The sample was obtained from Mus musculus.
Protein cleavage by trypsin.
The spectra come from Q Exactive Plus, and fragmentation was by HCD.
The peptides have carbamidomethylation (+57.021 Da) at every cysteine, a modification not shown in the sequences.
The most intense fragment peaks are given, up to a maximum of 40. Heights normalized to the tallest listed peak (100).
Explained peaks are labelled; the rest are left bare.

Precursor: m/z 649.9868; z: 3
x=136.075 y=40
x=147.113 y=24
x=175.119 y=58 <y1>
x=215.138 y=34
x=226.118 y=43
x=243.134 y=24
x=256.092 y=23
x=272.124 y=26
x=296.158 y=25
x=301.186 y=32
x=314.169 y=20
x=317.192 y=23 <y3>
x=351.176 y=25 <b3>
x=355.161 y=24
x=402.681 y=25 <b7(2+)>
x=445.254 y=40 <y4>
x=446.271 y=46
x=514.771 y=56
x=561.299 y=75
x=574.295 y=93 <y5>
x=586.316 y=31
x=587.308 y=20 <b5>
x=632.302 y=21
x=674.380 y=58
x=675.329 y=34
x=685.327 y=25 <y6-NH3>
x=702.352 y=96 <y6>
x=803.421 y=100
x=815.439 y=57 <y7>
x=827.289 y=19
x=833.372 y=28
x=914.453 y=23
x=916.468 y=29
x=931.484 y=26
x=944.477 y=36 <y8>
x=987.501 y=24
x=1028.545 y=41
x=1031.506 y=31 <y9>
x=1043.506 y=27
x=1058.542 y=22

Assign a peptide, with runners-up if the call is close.
VNHVHGCLSELQEQAAR
Confidence in the match: 0.99
Lower-ranked matches: none in contention

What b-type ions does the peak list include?
b3, b5 and b7.